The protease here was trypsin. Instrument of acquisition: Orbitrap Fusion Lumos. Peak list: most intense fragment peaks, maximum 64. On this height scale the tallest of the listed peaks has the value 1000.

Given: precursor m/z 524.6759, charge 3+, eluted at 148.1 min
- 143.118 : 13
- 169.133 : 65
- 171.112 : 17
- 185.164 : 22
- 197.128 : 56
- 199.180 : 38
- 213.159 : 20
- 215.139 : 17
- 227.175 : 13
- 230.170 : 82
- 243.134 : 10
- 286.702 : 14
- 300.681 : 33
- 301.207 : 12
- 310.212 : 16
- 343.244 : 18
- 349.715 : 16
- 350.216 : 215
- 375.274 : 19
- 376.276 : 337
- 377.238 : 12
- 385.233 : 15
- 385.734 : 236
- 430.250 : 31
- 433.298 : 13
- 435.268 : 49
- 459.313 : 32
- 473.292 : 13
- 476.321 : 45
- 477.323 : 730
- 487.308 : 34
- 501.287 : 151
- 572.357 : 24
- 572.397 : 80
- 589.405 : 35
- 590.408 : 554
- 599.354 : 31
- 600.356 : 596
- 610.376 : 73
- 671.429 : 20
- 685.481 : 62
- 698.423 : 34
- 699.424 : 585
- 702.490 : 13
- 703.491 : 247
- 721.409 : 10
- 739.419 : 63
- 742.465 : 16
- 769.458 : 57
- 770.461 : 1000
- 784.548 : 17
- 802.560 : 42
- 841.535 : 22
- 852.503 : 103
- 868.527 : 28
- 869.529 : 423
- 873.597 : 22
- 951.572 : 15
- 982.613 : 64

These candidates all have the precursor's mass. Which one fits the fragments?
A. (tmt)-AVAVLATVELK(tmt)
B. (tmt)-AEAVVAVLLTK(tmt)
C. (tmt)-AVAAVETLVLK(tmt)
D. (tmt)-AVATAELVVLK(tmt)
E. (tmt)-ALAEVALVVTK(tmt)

B, that is, (tmt)-AEAVVAVLLTK(tmt).

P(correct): 99%
Marked peaks: 376.276 = y1, 477.323 = y2, 590.408 = y3, 703.491 = y4, 802.560 = y5, 873.597 = y6, 301.207 = b1, 430.250 = b2, 501.287 = b3, 600.356 = b4, 699.424 = b5, 770.461 = b6, 869.529 = b7, 982.613 = b8, 459.313 = y2-H2O, 572.397 = y3-H2O, 286.702 = y3-H2O^2, 685.481 = y4-H2O, 343.244 = y4-H2O^2, 784.548 = y5-H2O, 473.292 = a3, 572.357 = a4, 671.429 = a5, 742.465 = a6, 841.535 = a7, 143.118 = int AV-CO, 171.112 = int AV, 185.164 = int VL-CO, 197.128 = int LT-H2O, 199.180 = int LL-CO, 213.159 = int VL, 215.139 = int LT, 227.175 = int LL, 230.170 = tag ion